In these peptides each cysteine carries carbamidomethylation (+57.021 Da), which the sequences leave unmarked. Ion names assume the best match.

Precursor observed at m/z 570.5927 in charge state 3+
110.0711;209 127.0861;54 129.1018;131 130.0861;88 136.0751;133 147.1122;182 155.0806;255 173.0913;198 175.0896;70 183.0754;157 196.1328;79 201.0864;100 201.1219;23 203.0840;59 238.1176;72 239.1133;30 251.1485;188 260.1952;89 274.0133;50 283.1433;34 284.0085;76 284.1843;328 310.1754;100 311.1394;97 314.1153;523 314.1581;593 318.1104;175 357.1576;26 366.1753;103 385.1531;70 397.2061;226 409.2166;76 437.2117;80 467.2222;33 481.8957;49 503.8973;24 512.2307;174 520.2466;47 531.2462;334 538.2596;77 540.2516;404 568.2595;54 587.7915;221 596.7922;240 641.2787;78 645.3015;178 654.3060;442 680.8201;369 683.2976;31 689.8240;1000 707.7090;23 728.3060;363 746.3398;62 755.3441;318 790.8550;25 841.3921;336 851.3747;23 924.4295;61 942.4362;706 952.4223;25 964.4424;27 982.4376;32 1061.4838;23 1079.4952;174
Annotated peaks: 147.1122 [y1], 310.1754 [y2], 397.2061 [y3], 512.2307 [y4], 641.2787 [y5], 728.3060 [y6], 841.3921 [y7], 942.4362 [y8], 1079.4952 [y9], 540.2516 [y9++], 596.7922 [y10++], 654.3060 [y11++], 689.8240 [y12++], 755.3441 [y13++], 503.8973 [y13+++], 790.8550 [y14++], 201.0864 [b2], 129.1018 [y1-H2O], 130.0861 [y1-NH3], 924.4295 [y8-H2O], 1061.4838 [y9-H2O], 531.2462 [y9-H2O++], 587.7915 [y10-H2O++], 645.3015 [y11-H2O++], 680.8201 [y12-H2O++], 746.3398 [y13-H2O++], 183.0754 [b2-H2O], 314.1153 [b3-H2O], 385.1531 [b4-H2O], 851.3747 [b8-H2O], 964.4424 [b9-H2O], 173.0913 [a2], 175.0896 [internal-AM-CO], 201.1219 [internal-LS], 203.0840 [internal-AM], 239.1133 [internal-HT], 251.1485 [internal-LH], 318.1104 [internal-MAD], 366.1753 [internal-DLH], 437.2117 [internal-ADLH], 467.2222 [internal-DLHT], 110.0711 [immonium H], 136.0751 [immonium Y]
Proposed peptides:
1. EAMADLHTLSEDSYK 0.99
Mods: none | Explained intensity: 80% | Bonds covered: 14 of 14 | Organism: Homo sapiens | Measured neutral mass: 1708.756 Da | Order not fixed by the main ion series: none

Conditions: Sample origin: Homo sapiens. The peptide ions were fragmented by HCD.